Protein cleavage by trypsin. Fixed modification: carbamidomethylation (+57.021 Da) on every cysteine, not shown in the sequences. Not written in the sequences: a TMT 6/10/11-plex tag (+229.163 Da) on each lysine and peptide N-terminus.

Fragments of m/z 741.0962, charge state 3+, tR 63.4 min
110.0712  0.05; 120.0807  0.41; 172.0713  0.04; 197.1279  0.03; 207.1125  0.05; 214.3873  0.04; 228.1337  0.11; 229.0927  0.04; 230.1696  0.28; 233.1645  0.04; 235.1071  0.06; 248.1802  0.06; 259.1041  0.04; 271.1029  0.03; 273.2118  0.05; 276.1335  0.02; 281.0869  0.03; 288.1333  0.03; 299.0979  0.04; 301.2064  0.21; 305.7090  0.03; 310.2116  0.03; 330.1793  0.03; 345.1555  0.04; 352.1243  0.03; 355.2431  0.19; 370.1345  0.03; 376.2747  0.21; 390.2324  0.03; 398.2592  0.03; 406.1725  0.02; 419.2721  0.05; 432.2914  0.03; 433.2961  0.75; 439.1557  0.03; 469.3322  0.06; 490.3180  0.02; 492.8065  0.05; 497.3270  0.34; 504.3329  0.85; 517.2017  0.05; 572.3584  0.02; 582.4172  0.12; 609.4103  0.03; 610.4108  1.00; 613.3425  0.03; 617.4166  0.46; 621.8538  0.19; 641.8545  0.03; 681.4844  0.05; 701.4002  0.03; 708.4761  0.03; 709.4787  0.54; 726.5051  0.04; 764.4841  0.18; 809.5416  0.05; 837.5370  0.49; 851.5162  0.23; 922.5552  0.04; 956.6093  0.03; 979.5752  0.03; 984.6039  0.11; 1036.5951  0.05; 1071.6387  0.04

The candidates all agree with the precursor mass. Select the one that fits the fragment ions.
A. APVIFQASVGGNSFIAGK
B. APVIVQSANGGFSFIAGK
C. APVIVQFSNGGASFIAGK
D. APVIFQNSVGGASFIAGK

APVIVQFSNGGASFIAGK, choice C. b and y ions matched to peaks: 10 for A, 12 for B, 17 for C and 13 for D.

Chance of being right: 99%
Peak identities:
120.0807	imm F
172.0713	int(NG)
197.1279	int(PV)
207.1125	int(FS-28)
228.1337	int(VQ)
229.0927	int(NGG)
230.1696	tag ion
235.1071	int(FS)
259.1041	int(SNG)
273.2118	a1
276.1335	int(QF)
301.2064	b1
310.2116	int(PVI)
376.2747	y1
398.2592	b2
406.1725	int(FSNG)
433.2961	y2
469.3322	a3
497.3270	b3
504.3329	y3
582.4172	a4
610.4108	b4
617.4166	y4
681.4844	a5
709.4787	b5
764.4841	y5
809.5416	a6
837.5370	b6
851.5162	y6
922.5552	y7
956.6093	a7
979.5752	y8
984.6039	b7
1036.5951	y9
1071.6387	b8